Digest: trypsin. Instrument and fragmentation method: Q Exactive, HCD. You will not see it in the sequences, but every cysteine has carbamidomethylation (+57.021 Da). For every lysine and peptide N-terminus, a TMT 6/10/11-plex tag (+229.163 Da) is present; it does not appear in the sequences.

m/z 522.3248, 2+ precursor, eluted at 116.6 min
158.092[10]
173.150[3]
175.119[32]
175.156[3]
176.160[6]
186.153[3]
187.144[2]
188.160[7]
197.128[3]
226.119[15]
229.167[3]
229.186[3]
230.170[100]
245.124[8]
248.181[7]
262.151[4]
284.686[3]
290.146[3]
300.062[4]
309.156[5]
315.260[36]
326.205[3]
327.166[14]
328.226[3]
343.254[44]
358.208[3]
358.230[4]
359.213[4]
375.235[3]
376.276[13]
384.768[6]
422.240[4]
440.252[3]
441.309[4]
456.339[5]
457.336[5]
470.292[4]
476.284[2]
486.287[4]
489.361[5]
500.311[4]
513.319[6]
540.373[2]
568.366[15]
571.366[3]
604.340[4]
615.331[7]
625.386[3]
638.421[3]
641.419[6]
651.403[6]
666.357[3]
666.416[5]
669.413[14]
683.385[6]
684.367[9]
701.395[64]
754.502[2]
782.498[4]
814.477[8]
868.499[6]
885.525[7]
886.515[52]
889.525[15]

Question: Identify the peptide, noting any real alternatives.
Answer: LPQTLSR
Confidence: firm

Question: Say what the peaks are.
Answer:
ion	m/z
y1-17	158.092
y1	175.119
internal-PQ	226.119
whole tag	230.170
y2-17	245.124
y2	262.151
internal-PQT-18	309.156
a1	315.260
internal-PQT	327.166
b1	343.254
y3-17	358.208
y3	375.235
internal-PQTL	440.252
y4	476.284
p-18(2+)	513.319
a3	540.373
b3	568.366
y5	604.340
a4	641.419
b4-18	651.403
b4	669.413
y6-18	683.385
y6-17	684.367
y6	701.395
a5	754.502
b5	782.498

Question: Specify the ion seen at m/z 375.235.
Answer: For m/z 375.235, the assignment is y3: the last 3 residues (LSR), charge 1+.

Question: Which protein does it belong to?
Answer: Anterior gradient protein 2 homolog (AGR2, O95994), residues 40 to 46.

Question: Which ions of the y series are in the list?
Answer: y1, y2, y3, y4, y5 and y6.

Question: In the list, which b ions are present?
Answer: b1, b3, b4 and b5.